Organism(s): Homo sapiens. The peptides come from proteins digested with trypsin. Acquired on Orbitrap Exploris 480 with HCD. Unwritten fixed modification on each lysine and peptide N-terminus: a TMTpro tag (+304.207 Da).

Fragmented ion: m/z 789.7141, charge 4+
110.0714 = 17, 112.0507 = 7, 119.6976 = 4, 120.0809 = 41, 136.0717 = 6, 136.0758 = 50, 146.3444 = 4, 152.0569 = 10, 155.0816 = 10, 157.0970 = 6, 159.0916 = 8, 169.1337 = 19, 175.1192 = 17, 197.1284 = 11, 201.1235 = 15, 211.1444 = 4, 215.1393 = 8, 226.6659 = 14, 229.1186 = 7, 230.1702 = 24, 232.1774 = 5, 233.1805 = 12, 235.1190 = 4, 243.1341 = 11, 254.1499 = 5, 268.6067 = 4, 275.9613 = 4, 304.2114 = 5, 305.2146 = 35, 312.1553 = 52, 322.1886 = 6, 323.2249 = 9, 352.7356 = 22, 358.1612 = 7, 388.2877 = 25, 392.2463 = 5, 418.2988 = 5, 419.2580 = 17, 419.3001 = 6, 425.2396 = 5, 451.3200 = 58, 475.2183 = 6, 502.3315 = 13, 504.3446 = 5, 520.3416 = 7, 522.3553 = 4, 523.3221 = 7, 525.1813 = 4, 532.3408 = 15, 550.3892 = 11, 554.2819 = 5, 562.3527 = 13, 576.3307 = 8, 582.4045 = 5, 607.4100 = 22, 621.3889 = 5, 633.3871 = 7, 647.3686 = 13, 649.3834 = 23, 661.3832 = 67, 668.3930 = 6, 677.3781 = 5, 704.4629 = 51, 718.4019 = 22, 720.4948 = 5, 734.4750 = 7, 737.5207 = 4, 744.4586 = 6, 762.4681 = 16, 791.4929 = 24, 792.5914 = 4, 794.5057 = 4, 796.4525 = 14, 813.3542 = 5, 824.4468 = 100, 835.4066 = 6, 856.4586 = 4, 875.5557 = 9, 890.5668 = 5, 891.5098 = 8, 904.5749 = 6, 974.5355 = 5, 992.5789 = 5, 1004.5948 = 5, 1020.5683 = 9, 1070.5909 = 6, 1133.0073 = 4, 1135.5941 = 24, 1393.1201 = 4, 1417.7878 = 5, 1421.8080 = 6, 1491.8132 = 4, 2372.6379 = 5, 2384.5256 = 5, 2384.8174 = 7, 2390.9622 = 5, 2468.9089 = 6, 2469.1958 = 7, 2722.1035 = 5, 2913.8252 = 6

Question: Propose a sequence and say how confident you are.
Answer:
* NIEYPVDLEISKELLSPGVK (99%)

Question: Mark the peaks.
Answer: 136.0758 = imm. Y, 254.1499 = internal PGV, 304.2114 = y(3)++, 305.2146 = intact tag, 312.1553 = internal PVD, 352.7356 = y(4)++, 358.1612 = internal DLE, 419.2580 = b(1)+, 425.2396 = internal PVDL, 451.3200 = y(1)+, 475.2183 = internal YPVD, 504.3446 = a(2)+, 532.3408 = b(2)+, 550.3892 = y(2)+, 554.2819 = internal PVDLE, 607.4100 = y(3)+, 633.3871 = a(3)+, 649.3834 = internal SKE, 661.3832 = b(3)+, 704.4629 = y(4)+, 762.4681 = internal EISK, 791.4929 = y(5)+, 796.4525 = a(4)+, 824.4468 = b(4)+, 904.5749 = y(6)+, 992.5789 = a(6)+, 1020.5683 = b(6)+, 1135.5941 = b(7)+

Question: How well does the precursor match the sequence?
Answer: The calculated m/z equals 789.7151; accordingly, the error equals -1.2 ppm.

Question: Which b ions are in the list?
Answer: b1, b2, b3, b4, b6 and b7.

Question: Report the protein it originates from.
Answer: Ubiquitin carboxyl-terminal hydrolase 10 (USP10, Q14694), residues 703 to 722.